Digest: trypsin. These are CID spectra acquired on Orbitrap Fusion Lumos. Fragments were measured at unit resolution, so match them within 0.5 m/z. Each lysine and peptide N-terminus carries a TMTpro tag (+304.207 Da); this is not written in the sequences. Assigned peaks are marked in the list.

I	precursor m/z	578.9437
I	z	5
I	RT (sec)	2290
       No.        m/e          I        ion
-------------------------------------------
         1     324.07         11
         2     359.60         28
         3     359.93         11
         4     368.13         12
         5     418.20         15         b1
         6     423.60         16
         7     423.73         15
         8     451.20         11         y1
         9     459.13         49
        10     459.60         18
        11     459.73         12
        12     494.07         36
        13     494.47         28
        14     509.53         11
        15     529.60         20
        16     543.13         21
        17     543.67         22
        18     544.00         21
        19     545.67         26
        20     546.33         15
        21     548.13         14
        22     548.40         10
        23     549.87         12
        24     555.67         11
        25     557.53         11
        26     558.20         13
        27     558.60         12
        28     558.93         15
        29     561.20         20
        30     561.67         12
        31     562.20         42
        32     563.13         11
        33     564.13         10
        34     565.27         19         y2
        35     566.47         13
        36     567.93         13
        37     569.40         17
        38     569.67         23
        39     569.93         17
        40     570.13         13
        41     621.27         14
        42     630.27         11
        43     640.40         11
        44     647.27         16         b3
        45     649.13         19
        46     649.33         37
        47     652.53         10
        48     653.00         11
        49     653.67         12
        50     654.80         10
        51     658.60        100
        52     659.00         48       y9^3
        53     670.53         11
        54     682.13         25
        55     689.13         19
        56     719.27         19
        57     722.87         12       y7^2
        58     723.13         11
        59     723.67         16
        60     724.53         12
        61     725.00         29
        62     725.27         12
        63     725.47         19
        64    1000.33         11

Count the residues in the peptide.
A total of 15 residues.

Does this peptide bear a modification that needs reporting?
None to report.

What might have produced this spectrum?
#1 LNDAQAPKADNKFNK - 99%

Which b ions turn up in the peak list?
b1 and b3.

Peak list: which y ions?
y1, y2, y7 and y9.

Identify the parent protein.
Immunoglobulin G-binding protein A (spa, P38507, Staphylococcus aureus), residues 262 to 276.

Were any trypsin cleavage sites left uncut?
Uncut after K8 and K12; total 2.